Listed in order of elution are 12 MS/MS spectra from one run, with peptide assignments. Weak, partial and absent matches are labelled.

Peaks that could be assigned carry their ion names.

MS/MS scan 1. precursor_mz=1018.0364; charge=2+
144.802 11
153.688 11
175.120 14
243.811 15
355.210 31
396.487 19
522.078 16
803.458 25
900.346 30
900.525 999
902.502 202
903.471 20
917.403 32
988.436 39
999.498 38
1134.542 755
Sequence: none found

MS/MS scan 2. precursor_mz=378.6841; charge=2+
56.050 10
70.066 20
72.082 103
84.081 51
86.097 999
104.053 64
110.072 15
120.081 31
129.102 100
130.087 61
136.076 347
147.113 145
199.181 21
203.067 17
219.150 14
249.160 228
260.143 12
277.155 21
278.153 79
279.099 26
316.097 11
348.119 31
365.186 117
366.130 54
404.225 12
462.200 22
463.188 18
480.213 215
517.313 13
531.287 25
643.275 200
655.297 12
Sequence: unknown

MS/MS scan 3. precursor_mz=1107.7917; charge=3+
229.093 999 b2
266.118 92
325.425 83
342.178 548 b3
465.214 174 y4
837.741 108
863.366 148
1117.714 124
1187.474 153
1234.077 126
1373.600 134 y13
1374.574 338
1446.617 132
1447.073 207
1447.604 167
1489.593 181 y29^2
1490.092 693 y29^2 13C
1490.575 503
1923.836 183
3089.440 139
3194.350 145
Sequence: NNLSGSSSSNGANC(cam)MNGYMGGSHLAEEQGTC(cam)K via the M+2 peak
Certainty: tentative, 40%
Next best: NNLSGSSSSNGANC(cam)MN(deam)GYMGGSHLAEEQGTC(cam)K via the M+1 peak - speculative, 10%; NNLSGSSSSN(deam)GANC(cam)MNGYMGGSHLAEEQGTC(cam)K via the M+1 peak - speculative, 5%

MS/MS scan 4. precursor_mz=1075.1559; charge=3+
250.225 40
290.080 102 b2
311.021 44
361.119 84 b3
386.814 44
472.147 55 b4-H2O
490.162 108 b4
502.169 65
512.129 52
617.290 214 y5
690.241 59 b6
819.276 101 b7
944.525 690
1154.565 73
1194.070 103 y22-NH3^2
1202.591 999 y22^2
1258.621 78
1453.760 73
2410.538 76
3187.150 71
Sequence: C(cam)EAEEAEPPAATQPQTSETQISHLPESER via the M+1 peak
Certainty: tentative, 60%

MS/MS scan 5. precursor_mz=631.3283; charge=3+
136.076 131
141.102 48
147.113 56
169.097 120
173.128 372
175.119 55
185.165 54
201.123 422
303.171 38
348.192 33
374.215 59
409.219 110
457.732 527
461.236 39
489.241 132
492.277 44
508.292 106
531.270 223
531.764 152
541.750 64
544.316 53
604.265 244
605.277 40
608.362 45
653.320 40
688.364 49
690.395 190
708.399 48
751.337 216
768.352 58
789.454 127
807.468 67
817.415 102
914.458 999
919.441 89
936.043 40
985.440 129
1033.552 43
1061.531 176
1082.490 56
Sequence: not identified

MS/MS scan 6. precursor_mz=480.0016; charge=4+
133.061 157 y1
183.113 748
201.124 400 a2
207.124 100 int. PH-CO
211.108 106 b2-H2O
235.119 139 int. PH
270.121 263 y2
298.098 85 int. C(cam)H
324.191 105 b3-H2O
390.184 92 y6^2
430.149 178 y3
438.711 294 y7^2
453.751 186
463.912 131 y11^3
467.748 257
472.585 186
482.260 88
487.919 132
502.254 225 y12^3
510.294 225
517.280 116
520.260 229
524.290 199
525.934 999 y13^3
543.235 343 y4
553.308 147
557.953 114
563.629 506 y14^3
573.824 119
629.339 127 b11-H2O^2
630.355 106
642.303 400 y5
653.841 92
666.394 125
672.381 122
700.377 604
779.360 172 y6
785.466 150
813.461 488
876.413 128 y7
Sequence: EVLADRPLFPHVLC(cam)HN
Certainty: firm, 99%
Matched intensity: 53%

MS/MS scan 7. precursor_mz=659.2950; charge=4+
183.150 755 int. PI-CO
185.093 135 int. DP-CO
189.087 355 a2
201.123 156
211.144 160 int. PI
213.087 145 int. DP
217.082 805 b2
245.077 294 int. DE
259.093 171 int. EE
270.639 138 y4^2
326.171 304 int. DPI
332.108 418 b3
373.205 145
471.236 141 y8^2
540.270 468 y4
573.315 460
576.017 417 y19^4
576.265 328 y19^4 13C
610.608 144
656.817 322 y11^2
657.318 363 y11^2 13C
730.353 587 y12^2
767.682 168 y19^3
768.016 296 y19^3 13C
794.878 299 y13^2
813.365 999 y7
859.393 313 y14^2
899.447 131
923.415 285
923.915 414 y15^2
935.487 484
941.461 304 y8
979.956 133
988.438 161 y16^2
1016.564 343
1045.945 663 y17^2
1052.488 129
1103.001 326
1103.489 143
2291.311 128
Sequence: TDDPIDEEEEFEELKGSEPHMR via the M+2 peak
Certainty: firm, 99%
Matched intensity: 77%

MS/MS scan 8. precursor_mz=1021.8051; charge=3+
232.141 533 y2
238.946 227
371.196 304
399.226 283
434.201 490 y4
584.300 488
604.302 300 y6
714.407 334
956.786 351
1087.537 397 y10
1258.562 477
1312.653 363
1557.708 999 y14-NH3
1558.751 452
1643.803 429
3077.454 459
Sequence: QVNSLMQTEEC(cam)PAEMVQQQQVAVSDGR via the M+1 peak
Certainty: tentative, 45%
Next best: QVN(deam)SLMQTEEC(cam)PAEMVQQQQVAVSDGR - speculative, 10%

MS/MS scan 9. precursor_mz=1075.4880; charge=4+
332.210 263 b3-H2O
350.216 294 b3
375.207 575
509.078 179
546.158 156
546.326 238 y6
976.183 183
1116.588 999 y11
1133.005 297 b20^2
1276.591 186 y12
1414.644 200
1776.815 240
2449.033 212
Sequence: HVLPPDNSADIQSEVHC(cam)MFSPEEESGQC(cam)PDC(cam)VVSALGAK via the M+2 peak
Certainty: tentative, 60%

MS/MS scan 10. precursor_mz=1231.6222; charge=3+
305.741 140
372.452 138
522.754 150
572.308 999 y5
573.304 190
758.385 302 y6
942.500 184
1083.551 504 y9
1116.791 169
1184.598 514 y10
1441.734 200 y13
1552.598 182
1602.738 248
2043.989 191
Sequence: SPIMQGNTEQHQLALISQLC(cam)GSITPEVWPNVDK via the M+2 peak
Certainty: tentative, 55%

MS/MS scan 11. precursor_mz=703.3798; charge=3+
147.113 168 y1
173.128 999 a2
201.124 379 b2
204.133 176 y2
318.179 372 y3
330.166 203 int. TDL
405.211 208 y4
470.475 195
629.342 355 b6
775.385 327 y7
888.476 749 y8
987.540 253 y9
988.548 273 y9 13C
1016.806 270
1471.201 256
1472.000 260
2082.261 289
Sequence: TVTDLVEYSIVIEQLSNGK
Certainty: firm, 99%
Matched intensity: 78%

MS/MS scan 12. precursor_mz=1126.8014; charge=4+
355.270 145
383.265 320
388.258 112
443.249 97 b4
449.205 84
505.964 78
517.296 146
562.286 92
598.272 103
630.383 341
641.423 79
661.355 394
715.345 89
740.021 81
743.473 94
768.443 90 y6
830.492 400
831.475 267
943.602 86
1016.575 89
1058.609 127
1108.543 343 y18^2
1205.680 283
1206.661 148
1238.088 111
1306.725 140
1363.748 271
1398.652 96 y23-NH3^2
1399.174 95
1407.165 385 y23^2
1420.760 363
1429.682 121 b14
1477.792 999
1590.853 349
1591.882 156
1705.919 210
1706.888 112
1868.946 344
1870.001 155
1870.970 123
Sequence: TDLLLDNESQGSGVFLPELEEPEYC(cam)NAQNTALWELHTLR via the M+2 peak
Certainty: tentative, 60%

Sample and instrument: The sample was prepared from Mus musculus. Digestion enzyme: trypsin. Peptides were fragmented with HCD and the spectra were recorded on Q Exactive.